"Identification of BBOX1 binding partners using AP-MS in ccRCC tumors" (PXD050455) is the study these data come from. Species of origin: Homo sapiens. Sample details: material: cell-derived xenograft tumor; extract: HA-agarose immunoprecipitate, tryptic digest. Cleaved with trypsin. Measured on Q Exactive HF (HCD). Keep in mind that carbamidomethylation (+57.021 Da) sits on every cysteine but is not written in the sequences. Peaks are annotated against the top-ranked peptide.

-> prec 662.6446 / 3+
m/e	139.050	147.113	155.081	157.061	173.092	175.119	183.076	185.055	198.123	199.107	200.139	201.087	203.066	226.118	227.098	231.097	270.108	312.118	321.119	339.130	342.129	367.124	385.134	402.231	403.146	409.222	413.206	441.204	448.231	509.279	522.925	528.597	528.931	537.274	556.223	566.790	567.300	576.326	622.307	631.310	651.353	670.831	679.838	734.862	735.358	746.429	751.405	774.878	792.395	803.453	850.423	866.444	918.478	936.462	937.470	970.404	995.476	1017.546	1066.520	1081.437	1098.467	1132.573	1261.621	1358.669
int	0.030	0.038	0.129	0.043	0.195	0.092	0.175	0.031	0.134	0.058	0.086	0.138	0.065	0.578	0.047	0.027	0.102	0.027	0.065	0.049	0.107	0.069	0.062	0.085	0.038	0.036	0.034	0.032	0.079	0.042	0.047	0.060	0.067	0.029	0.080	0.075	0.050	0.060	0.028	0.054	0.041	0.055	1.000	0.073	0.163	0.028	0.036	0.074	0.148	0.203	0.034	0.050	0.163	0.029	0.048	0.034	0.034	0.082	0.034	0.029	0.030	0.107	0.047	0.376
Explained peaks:
y1: 175.119
y3: 448.231
y4: 576.326
y6: 746.429
y7: 803.453
y7²⁺: 402.231
y8: 918.478
y10: 1132.573
y10²⁺: 566.790
y11: 1261.621
y11²⁺: 631.310
y12: 1358.669
y12²⁺: 679.838
y14²⁺: 792.395
b2: 201.087
b4: 403.146
y11-H2O²⁺: 622.307
y12-H2O²⁺: 670.831
y13-H2O²⁺: 734.862
y13-NH3²⁺: 735.358
b2-H2O: 183.076
b3-H2O: 270.108
b4-H2O: 385.134
a2: 173.092
int. SD-H2O: 185.055
int. PQ-CO: 198.123
int. SD: 203.066
int. PQ: 226.118
int. PEE[Methyl]AD: 556.223
Peptide candidates:
#1 EASDPQPEE[Methyl]ADGGLKSWR (confidence 85%)
Mods: methylation on E9
Chemical formula: C84H128N24O32
Monoisotopic mass: 1984.9126 Da
Share of listed intensity explained: 72%
Bond coverage: 11 of 17
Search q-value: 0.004
Protein: F-actin-capping protein subunit alpha-1 (CAPZA1, P52907)
Organism: Homo sapiens
Observed mass: 1984.912 Da
Residues whose order the peaks leave open: E1-A2, S3-D4, P5-Q6, E9-A10, G13-L14, S16-W17